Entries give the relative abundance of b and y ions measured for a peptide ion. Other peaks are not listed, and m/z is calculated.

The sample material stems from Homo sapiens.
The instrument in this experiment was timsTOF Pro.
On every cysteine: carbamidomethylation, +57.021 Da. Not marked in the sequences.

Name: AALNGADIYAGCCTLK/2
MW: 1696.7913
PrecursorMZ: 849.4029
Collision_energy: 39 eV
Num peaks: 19
256.166 15 b3
361.245 33 y3
370.208 33 b4
427.230 63 b5
498.267 21 b6
521.275 29 y4
613.294 50 b7
681.306 39 y5
726.378 63 b8
738.327 100 y6
809.364 62 y7
889.441 23 b9
960.479 13 b10
972.428 52 y8
1085.512 11 y9
1200.539 37 y10
1271.576 5 y11
1328.597 25 y12
1442.640 5 y13

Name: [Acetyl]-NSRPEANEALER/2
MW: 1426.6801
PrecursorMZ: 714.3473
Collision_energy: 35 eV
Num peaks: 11
304.162 100 y2
400.194 63 b3
488.283 75 y4
617.325 49 y5
697.326 77 b6
802.405 44 y7
811.369 79 b7
931.448 56 y8
940.412 81 b8
1011.449 42 b9
1028.501 46 y9

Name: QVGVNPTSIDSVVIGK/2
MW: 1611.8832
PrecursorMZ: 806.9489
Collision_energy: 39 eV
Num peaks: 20
204.134 76 y2
228.134 17 b2
285.156 37 b3
317.218 89 y3
384.224 85 b4
416.287 48 y4
498.267 61 b5
595.320 18 b6
602.387 47 y6
696.367 42 b7
717.414 31 y7
830.498 20 y8
896.484 17 b9
917.530 41 y9
1018.578 41 y10
1115.631 100 y11
1197.611 7 b12
1229.674 32 y12
1296.679 22 b13
1385.763 37 y14

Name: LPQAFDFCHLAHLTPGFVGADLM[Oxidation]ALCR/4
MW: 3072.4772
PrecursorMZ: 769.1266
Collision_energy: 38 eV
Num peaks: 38
211.144 27 b2
333.657 41 y5^2
335.150 25 y2
339.203 27 b3
390.199 11 y6^2
410.240 26 b4
448.234 28 y3
483.231 31 y8^2
511.742 40 y9^2
519.271 100 y4
558.750 21 b9^2
561.276 15 y10^2
615.292 17 b10^2
650.811 19 b11^2
666.306 61 y5
672.335 21 b6
711.847 17 y13^2
719.340 30 b12^2
762.371 36 y14^2
775.882 21 b13^2
779.390 23 y6
818.913 20 y15^2
826.406 42 b14^2
874.932 23 b15^2
887.442 5 y16^2
894.417 35 y7
903.443 21 b16^2
965.454 9 y8
976.977 18 b17^2
1022.476 22 y9
1026.512 22 b18^2
1055.022 5 b19^2
1121.544 14 y10
1148.054 21 b21^2
1300.614 18 b11
1313.633 16 b24^2
1422.687 15 y13
1651.805 9 b14

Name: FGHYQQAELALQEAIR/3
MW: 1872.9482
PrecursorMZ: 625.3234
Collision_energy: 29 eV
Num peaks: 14
359.240 34 y3
488.283 83 y4
537.754 56 b9^2
573.272 83 b10^2
616.341 97 y5
633.278 100 b5
729.425 63 y6
761.337 44 b6
800.462 58 y7
832.374 15 b7
913.547 72 y8
961.416 32 b8
1042.589 38 y9
1074.500 56 b9

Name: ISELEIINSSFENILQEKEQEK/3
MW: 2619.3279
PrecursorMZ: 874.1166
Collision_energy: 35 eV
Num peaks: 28
330.166 81 b3
404.214 52 y3
443.250 50 b4
516.272 58 y8^2
533.257 32 y4
572.293 94 b5
572.814 63 y9^2
629.836 70 y10^2
661.352 58 y5
685.377 79 b6
694.357 63 y11^2
767.891 83 y12^2
790.394 33 y6
798.461 20 b7
811.407 54 y13^2
854.923 61 y14^2
911.945 47 y15^2
912.504 47 b8
918.453 59 y7
968.487 58 y16^2
1025.029 100 y17^2
1031.537 31 y8
1089.550 85 y18^2
1146.092 54 y19^2
1210.613 39 y20^2
1254.129 63 y21^2
1258.664 25 y10
1534.775 20 y12

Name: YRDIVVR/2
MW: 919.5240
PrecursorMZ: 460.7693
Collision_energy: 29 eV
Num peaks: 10
274.187 36 y2
320.172 68 b2
373.256 48 y3
435.199 100 b3
486.340 71 y4
548.283 54 b4
601.367 52 y5
647.351 45 b5
746.420 65 b6
757.468 41 y6